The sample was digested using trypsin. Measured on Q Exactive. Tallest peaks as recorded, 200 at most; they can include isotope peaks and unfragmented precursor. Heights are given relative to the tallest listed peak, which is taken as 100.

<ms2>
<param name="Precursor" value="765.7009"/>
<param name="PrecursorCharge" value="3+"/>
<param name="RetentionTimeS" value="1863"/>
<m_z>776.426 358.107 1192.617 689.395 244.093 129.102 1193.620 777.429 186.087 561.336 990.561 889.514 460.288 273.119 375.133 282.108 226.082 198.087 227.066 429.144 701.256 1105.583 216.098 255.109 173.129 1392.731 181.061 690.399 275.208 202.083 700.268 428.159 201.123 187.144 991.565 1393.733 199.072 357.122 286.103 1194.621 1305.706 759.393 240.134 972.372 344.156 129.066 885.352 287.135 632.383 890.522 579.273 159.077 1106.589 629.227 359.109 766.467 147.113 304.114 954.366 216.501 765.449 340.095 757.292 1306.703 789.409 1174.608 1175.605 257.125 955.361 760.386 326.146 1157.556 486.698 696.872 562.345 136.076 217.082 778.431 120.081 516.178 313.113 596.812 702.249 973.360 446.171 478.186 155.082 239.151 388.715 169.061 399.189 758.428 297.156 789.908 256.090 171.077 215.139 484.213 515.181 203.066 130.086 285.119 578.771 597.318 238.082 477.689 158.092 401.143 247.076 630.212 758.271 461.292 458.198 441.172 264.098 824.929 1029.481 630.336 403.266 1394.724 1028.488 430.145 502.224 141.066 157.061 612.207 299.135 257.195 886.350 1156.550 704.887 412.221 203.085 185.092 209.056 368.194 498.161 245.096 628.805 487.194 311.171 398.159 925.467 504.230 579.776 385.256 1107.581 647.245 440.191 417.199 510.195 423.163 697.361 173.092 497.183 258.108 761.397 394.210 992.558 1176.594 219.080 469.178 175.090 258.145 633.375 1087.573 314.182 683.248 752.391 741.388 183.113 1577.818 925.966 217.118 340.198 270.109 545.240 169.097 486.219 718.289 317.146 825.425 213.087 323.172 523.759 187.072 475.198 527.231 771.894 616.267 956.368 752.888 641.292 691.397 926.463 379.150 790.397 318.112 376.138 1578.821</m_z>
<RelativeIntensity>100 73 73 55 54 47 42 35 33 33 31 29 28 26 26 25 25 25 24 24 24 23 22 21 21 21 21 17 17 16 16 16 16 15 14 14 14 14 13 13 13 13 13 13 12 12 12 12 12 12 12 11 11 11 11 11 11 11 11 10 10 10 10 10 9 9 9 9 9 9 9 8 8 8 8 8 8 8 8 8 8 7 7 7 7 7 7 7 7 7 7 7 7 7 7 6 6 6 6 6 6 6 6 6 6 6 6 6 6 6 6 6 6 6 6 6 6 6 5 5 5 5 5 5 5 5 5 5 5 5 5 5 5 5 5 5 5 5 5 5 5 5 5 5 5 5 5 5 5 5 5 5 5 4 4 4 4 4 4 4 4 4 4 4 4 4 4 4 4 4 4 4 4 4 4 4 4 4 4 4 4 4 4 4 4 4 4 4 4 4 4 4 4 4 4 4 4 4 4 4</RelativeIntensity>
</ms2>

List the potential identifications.
QDMASNAGQSISDTLSGATGQKK - firm

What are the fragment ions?
int. AG 129.066
y1-H2O 129.102
y1-NH3 130.086
int. AS-H2O 141.066
y1 147.113
int. AT-H2O 155.082
int. NA-CO 158.092
int. AS 159.077
int. AT 173.092
int. SI-CO 173.129
int. MA-CO 175.090
int. SI-H2O 183.113
int. NA 186.087
int. TL-CO 187.144
int. DT-H2O 199.072
int. SI 201.123
int. SN 202.083
int. SD 203.066
int. MA 203.085
int. TL 215.139
a2 216.098
int. DT 217.082
int. DM-CO 219.080
b2-H2O 226.082
b2-NH3 227.066
int. LSG-H2O 240.134
b2 244.093
b2 13C 245.096
int. DM 247.076
int. ASN-H2O 255.109
int. AGQ 257.125
y2-H2O 257.195
int. LSG 258.145
int. ASN 273.119
y2 275.208
int. SDT-H2O 286.103
int. TGQ 287.135
int. SDT 304.114
int. GQK 314.182
int. SGAT 317.146
int. DMA 318.112
int. ASNA 344.156
b3-H2O 357.122
b3-NH3 358.107
b3-NH3 13C 359.109
b3 375.133
b3 13C 376.138
y3-H2O 385.256
y8^2 388.715
y3 403.266
int. ISDT 417.199
b4-H2O 428.159
b4-NH3 429.144
b4-NH3 13C 430.145
b4 446.171
y4 460.288
y4 13C 461.292
b5-NH3 516.178
y5 561.336
y5 13C 562.345
y12^2 596.812
y12^2 13C 597.318
b6 647.245
y7 689.395
y7 13C 690.399
y7 13C2 691.397
y14^2 696.872
b7-H2O 700.268
b7-NH3 701.256
b7 718.289
y15-NH3^2 752.391
y15-NH3^2 13C 752.888
b8-H2O 757.292
b8-NH3 758.271
y8-NH3 759.393
y8 776.426
y8 13C 777.429
y8 13C2 778.431
y16^2 789.409
y16^2 13C 789.908
y17^2 824.929
y17^2 13C 825.425
b9-H2O 885.352
b9-H2O 13C 886.350
y9 889.514
y9 13C 890.522
y19^2 925.467
y19^2 13C 925.966
y19^2 13C2 926.463
b10-NH3 973.360
y10 990.561
y10 13C 991.565
y11-H2O 1087.573
y11 1105.583
y11 13C 1106.589
y12-H2O 1174.608
y12-H2O 13C 1175.605
y12 1192.617
y12 13C 1193.620
y12 13C2 1194.621
y13 1305.706
y13 13C 1306.703
y14 1392.731
y14 13C 1393.733
y16 1577.818
y16 13C 1578.821